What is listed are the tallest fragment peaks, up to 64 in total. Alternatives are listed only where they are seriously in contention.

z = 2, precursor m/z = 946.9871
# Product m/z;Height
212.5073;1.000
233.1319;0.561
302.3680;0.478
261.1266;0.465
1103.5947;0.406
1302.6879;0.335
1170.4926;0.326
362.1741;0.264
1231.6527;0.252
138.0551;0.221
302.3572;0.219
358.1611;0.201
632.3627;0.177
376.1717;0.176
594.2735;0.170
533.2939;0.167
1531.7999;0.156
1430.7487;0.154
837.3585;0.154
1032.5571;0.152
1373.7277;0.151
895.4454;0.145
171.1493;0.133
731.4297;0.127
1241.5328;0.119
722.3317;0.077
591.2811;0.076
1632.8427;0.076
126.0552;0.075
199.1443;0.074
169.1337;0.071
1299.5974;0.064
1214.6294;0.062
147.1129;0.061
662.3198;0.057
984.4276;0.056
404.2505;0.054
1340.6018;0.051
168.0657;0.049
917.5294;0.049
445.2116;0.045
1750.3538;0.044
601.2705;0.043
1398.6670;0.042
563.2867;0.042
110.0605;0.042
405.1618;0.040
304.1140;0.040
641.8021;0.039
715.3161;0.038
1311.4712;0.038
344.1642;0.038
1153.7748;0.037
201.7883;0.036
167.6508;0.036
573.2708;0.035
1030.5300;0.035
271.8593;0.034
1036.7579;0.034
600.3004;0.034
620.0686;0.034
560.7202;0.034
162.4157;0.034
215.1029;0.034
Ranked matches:
* M(+15.99)ITTGAAQADSVVVESGLK, probability 99%
Calculated monoisotopic mass: 1891.9561 Da
Precursor mass error: +1.9 ppm
Share of listed intensity explained: 49%
Bonds covered: 14 of 18
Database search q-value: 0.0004
Observed mass: 1891.960 Da
Order not shown by the fragments: M1-I2, S11-V12, S16-L18
Annotation: {"233.1319": "a2", "261.1266": "b2", "1103.5947": "y11", "1302.6879": "y13", "362.1741": "b3", "1231.6527": "y12", "632.3627": "y6", "533.2939": "y5", "1531.7999": "y16", "1430.7487": "y15", "1032.5571": "y10", "1373.7277": "y14", "171.1493": "internal-VV-CO", "731.4297": "y7", "591.2811": "b6", "1632.8427": "y17", "199.1443": "internal-VV", "1214.6294": "y12-NH3", "147.1129": "y1", "662.3198": "b7", "404.2505": "y4", "917.5294": "y9", "445.2116": "b4-H2O", "563.2867": "a6", "344.1642": "b3-H2O", "573.2708": "b6-H2O"}

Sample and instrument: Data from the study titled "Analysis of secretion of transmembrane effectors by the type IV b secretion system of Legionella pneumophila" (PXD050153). This one is from Legionella pneumophila. Protease for the digest: trypsin. The instrument in this experiment was Q Exactive; ions were fragmented by HCD.